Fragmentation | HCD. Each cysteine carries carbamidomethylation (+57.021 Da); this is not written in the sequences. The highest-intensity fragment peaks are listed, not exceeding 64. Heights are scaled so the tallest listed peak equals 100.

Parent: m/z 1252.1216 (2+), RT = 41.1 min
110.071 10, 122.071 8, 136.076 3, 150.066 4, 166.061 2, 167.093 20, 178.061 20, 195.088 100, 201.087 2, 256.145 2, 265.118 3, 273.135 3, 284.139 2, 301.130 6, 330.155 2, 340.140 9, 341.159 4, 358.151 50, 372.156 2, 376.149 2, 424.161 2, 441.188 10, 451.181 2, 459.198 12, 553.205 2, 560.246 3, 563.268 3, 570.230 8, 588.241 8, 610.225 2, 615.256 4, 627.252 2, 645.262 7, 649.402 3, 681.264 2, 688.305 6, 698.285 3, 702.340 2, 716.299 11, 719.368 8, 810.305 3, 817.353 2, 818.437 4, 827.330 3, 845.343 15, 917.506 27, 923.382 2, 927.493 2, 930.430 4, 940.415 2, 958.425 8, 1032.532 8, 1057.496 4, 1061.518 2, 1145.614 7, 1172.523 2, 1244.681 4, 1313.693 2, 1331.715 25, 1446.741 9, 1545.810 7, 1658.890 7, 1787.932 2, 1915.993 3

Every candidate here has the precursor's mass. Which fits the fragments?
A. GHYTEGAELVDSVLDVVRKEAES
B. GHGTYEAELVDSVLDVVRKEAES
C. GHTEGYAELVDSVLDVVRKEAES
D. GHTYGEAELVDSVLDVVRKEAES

The answer is A. Matched b and y ion counts: 23 for A, 19 for B, 19 for C and 20 for D.

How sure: very strong
Peak annotations: immonium H (110.071); immonium Y (136.076); a2 (167.093); b2 (195.088); internal AE (201.087); internal YT (265.118); internal HY-CO (273.135); internal HY (301.130); a3 (330.155); b3-H2O (340.140); b3 (358.151); b4-H2O (441.188); internal YTEG (451.181); b4 (459.198); a5 (560.246); y5 (563.268); b5-H2O (570.230); b5 (588.241); b6-H2O (627.252); b6 (645.262); a7 (688.305); b7-H2O (698.285); y6-NH3 (702.340); b7 (716.299); y6 (719.368); y7 (818.437); b8-H2O (827.330); b8 (845.343); y8 (917.506); a9 (930.430); b9-H2O (940.415); b9 (958.425); y9 (1032.532); b10 (1057.496); y10 (1145.614); b11 (1172.523); y11 (1244.681); y12-H2O (1313.693); y12 (1331.715); y13 (1446.741); y14 (1545.810); y15 (1658.890); y16 (1787.932); y18 (1915.993)